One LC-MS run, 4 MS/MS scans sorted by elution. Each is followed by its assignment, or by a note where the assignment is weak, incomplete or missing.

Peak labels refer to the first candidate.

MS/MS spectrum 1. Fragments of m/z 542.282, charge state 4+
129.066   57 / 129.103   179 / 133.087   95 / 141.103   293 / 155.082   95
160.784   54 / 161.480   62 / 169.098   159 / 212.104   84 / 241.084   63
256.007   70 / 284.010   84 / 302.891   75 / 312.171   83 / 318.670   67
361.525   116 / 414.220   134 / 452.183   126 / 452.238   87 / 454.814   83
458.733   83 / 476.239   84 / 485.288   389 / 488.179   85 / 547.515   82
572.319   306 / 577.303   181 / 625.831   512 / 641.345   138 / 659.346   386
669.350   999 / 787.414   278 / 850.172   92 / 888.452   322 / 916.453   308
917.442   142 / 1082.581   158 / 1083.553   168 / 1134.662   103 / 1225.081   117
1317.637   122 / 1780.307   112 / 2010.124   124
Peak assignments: y5+ at 669.35 | y9+++ at 361.53 | y10++ +A at 577.30 | y11++ +P at 625.83 | b4+ at 485.29 | b5+ +S at 572.32 | b6+ +S at 659.35 | b7+ +Q at 787.41 | b8+ +E at 916.45 | b8++ at 458.73 | b6-H2O+ at 641.35 | parent++ at 1083.55 | internal PA-CO at 141.10 | internal PG at 155.08 | internal PA at 169.10 | internal PN at 212.10 | internal PGMK at 414.22
Top hit: RTINSSQEPAPGMKPNWPR
Assignment confidence: 90%
Next best: -

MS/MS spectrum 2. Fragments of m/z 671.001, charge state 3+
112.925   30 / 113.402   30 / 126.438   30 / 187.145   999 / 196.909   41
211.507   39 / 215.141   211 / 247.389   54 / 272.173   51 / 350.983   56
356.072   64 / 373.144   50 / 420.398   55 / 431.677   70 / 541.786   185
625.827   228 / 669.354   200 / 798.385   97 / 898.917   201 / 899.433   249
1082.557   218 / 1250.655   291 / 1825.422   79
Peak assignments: y2+ +PR at 272.17 | y5+ +PNW at 669.35 | y9+ at 1082.56 | y9++ at 541.79 | y11+ +PA at 1250.66 | y11++ at 625.83 | y14++ +SQ[Deamidated]E at 798.39 | y16++ +NS at 898.92 | b2+ +TI at 215.14 | a2+ at 187.15
Top hit: TINSSQ[Deamidated]EPAPGMKPNWPR
Assignment confidence: 70%
Next best: TIN[Deamidated]SSQEPAPGMKPNWPR, 20%

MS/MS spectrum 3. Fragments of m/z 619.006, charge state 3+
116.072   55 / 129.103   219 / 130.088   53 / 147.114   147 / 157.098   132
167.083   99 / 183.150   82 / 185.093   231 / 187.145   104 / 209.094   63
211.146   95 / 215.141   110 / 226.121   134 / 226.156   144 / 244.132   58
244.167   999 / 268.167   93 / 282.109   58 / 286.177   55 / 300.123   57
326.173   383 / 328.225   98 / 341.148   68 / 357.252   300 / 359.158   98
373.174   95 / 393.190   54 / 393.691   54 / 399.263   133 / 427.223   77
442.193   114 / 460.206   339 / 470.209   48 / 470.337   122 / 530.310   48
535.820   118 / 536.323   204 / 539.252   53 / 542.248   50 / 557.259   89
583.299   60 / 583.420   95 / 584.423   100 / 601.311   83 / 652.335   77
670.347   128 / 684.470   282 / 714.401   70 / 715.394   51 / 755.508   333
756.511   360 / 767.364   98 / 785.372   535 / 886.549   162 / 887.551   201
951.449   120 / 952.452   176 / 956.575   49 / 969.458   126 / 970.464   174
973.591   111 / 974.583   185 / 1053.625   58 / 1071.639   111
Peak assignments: y1+ +K at 147.11 | y2+ +P at 244.17 | y3+ +L at 357.25 | y4+ +I at 470.34 | y5+ +L at 583.42 | y6+ +T at 684.47 | y7+ +A at 755.51 | y8+ +M at 886.55 | y10++ +PS at 535.82 | b2+ +DK at 244.13 | b3+ +D at 359.16 | b4+ +T at 460.21 | b5+ +P at 557.26 | b6+ +L at 670.35 | b7+ +D at 785.37 | b7++ at 393.19 | b9+ +PS at 969.46 | y1-H2O+ at 129.10 | y1-NH3+ at 130.09 | y2-H2O+ at 226.16 | b2-H2O+ at 226.12 | b3-H2O+ at 341.15 | b4-H2O+ at 442.19 | b5-H2O+ at 539.25 | b6-H2O+ at 652.34 | b7-H2O+ at 767.36 | b9-H2O+ at 951.45 | internal PS-CO at 157.10 | internal PS-H2O at 167.08 | internal PL-CO at 183.15 | internal PS at 185.09 | internal TL-CO at 187.15 | internal PL at 211.15 | internal TL at 215.14 | internal ATL-H2O at 268.17 | internal DPS-H2O at 282.11 | internal ATL at 286.18 | internal DPS at 300.12 | internal PLD at 326.17 | internal TLI at 328.23 | internal ATLI at 399.26 | internal DTPL at 427.22 | b7++ 13C at 393.69
Top hit: DKDTPLDPSMATLILPK
Assignment confidence: 99%
Next best: -

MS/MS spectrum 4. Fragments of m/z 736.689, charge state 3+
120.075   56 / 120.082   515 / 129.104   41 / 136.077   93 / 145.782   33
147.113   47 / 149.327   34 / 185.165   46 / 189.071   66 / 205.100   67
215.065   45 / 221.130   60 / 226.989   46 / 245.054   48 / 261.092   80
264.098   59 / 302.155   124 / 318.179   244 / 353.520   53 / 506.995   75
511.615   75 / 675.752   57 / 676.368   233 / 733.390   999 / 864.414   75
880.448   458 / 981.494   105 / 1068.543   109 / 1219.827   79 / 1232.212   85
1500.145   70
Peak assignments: y1+ +K at 147.11 | y3+ +GN at 318.18 | y7+ at 676.37 | y8+ +G at 733.39 | y9+ +F at 880.45 | y10+ +T at 981.49 | y11+ +S at 1068.54 | b2+ +MG at 189.07 | b3+ +I at 302.16 | y1-H2O+ at 129.10 | internal FG at 205.10 | internal ME at 261.09 | imm. F at 120.08 | imm. Y at 136.08
Top hit: MGILNSYTMESTFGGSTLGNK
Assignment confidence: 90%
Next best: -

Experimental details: The material is from Homo sapiens. The sample was digested using trypsin. The fragmentation method was HCD.